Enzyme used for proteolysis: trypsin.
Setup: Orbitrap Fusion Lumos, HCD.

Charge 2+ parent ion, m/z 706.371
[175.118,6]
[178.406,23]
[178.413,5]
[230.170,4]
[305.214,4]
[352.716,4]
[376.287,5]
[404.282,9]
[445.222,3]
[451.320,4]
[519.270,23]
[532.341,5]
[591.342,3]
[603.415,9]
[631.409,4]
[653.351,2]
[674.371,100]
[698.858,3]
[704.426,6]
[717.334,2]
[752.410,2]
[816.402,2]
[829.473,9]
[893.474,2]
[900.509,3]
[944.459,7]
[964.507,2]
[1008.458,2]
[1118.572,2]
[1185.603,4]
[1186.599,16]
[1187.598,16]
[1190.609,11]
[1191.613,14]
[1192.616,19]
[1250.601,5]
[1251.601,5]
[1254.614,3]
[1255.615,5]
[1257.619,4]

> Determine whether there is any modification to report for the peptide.
Yes, report a TMTpro tag on the N-terminus, oxidation on M4 and carbamidomethylation on C7.

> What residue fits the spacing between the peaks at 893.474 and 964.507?
The spacing of 71.033 matches alanine (A), whose residue mass is 71.037.

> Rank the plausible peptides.
[TMTpro]-VQVM[Oxidation]DAC[Carbamidomethyl]LR
Confidence: confident

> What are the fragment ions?
mz,ion
175.118,y1
519.270,y4
1008.458,y8
404.282,b1
532.341,b2
631.409,b3
893.474,b5
964.507,b6
717.334,y6-CH4SO
816.402,y7-CH4SO
944.459,y8-CH4SO
829.473,b5-CH4SO
900.509,b6-CH4SO
376.287,a1
603.415,a3
674.371,parent-CH4SO++
305.214,tag ion